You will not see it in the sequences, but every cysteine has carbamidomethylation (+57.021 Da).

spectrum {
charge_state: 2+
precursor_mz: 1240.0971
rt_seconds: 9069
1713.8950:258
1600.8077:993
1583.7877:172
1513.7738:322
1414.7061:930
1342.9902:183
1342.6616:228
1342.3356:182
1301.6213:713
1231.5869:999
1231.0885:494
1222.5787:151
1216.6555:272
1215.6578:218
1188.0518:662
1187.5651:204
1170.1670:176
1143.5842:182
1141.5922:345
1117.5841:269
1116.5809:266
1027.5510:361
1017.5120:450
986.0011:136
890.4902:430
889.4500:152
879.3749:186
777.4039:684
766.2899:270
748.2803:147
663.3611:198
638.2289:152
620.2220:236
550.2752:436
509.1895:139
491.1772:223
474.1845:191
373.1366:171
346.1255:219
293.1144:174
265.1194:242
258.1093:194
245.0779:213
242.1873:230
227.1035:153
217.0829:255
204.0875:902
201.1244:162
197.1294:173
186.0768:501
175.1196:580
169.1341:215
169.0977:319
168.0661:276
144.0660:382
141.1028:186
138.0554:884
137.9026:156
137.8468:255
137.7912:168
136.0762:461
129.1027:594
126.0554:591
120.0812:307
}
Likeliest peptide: EYTDEQISVLCNHLNINNFR 99%
Modified residues: only the fixed ones | Formula: C106H163N31O36S | Theoretical neutral mass: 2478.1598 Da | Precursor mass error: +8.0 ppm | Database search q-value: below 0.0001 | Observed mass: 2478.180 Da
Marked peaks:
prec-NH3++: 1231.5869
y13: 1600.8077
y11: 1414.7061
y10: 1301.6213
y6: 777.4039
y1: 175.1196
prec-H2O++: 1231.0885
imm Y: 136.0762
y4: 550.2752
y7: 890.4902
y8: 1027.5510
y9: 1141.5922
y12: 1513.7738
imm F: 120.0812
b6: 766.2899
y14: 1713.8950
int. TD: 217.0829
a2: 265.1194
b5-H2O: 620.2220
b4-H2O: 491.1772
int. TDE: 346.1255
int. DE: 245.0779
y5: 663.3611
int. EQ: 258.1093
int. TDEQ: 474.1845
b7: 879.3749
b2: 293.1144
y13-NH3: 1583.7877
int. DEQ: 373.1366
int. IS: 201.1244
b5: 638.2289
b6-H2O: 748.2803
b4: 509.1895
y16++: 986.0011

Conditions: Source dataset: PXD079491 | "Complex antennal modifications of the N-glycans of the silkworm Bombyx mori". Sample origin: Bombyx mori. Silkworm proteins, HILIC-enriched and trypsin-digested in solution (or gel bands in-gel digested), run on an Ultimate 3000 nano-HPLC with PepMap precolumn and a Q Exactive HF by LC-MS/MS. Digestion of the proteins employed trypsin. The spectra come from Q Exactive HF, and fragmentation was by HCD.